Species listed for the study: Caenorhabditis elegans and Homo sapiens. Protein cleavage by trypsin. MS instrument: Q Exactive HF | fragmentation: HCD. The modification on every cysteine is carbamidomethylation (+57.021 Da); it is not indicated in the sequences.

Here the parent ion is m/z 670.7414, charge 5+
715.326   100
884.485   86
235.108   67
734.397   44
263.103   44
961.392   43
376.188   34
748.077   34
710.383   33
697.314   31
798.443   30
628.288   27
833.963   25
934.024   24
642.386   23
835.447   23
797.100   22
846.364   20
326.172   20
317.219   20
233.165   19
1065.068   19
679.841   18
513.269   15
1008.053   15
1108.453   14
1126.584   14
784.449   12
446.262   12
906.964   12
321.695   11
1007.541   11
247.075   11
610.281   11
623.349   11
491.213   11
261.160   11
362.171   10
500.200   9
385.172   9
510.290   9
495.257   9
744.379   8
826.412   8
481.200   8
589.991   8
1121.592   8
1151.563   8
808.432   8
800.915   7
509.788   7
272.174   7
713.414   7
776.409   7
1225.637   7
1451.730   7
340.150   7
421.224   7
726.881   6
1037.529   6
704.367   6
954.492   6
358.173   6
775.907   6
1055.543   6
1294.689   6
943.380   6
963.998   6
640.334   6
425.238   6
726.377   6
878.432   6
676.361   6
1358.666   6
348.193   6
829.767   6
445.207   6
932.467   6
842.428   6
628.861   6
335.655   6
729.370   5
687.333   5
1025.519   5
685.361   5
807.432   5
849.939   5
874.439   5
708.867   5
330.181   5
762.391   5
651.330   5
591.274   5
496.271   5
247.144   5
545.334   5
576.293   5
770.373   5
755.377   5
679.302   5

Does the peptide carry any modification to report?
Negative.

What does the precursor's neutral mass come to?
It comes to 3348.671 Da, via (m/z − 1.00728) × 5.

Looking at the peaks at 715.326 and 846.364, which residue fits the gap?
Gap 131.038: methionine (M), residue mass 131.040.

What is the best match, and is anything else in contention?
- KPTADDSMDFLDFVTAKPDRSEVAAPVEVAK	confident

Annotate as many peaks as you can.
internal FL-CO 233.165
internal DF-CO 235.108
internal MD 247.075
internal FV 247.144
internal FL 261.160
internal DF 263.103
y3 317.219
y6++ 321.695
internal PVE 326.172
internal FVT-H2O 330.181
internal FVT 348.193
b7++ 358.173
internal DFV 362.171
internal DFL 376.188
internal PTAD 385.172
internal PVEV 425.238
y4 446.262
b9++ 481.200
internal DFLD 491.213
b5-H2O 495.257
internal PTADD 500.200
b5 513.269
y5 545.334
y17+++ 589.991
b6-H2O 610.281
b6 628.288
y6 642.386
a7 687.333
b7-H2O 697.314
y20+++ 710.383
y7 713.414
b7 715.326
y14++ 734.397
y21+++ 748.077
y8 784.449
y22+++ 797.100
y15++ 798.443
y16++ 833.963
y23+++ 835.447
b8 846.364
y17++ 884.485
y18++ 934.024
b9-H2O 943.380
b9 961.392
y19++ 1007.541
y20++ 1065.068
b10 1108.453
y21++ 1121.592

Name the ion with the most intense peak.
The signal at m/z 715.326 is annotated b7: the first 7 residues (KPTADDS), charge 1+.